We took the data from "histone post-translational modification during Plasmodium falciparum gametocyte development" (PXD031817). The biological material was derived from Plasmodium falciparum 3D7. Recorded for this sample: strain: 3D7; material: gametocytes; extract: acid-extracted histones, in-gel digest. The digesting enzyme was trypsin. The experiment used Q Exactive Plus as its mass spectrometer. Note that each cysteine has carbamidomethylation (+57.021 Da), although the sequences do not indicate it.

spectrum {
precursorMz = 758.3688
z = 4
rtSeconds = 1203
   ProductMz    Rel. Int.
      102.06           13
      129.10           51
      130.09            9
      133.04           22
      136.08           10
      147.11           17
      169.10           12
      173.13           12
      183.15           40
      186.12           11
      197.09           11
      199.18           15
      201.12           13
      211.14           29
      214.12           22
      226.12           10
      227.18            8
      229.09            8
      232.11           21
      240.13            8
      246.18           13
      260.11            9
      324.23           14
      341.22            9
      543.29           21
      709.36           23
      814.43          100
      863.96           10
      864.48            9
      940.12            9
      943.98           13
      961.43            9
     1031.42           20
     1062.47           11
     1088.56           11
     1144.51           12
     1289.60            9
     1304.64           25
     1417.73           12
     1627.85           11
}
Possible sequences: {"VNNGGCDKDAICVPILSEEEEKNNVVK": "fairly high, 90%"}
PTMs: only the fixed ones
Elemental formula: C125H208N36O47S2
Monoisotopic mass: 3029.4434 Da
Precursor error: +0.9 ppm
Bonds covered: 11 of 26
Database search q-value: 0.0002
Taxon: Plasmodium falciparum
Neutral mass: 3029.446 Da
Residues whose order the peaks leave open: V1-N2, N3-A10, P14-I15, S17-E18, E19-N24
Marked peaks: y1 at 147.11; y2 at 246.18; y3^2 at 173.13; y9 at 1088.56; y11 at 1304.64; y12 at 1417.73; y12^2 at 709.36; y14 at 1627.85; y14^2 at 814.43; y14^3 at 543.29; y15^2 at 863.96; y16^2 at 943.98; b2 at 214.12; b10 at 1031.42; b11 at 1144.51; y1-H2O at 129.10; y1-NH3 at 130.09; b2-NH3 at 197.09; a2 at 186.12; internal-PI-CO at 183.15; internal-IL-CO at 199.18; internal-LS at 201.12; internal-PI at 211.14; internal-IL at 227.18; internal-NN at 229.09; internal-CV-CO at 232.11; internal-CV at 260.11; internal-PIL at 324.23; Imm-E at 102.06; Imm-C(cam) at 133.04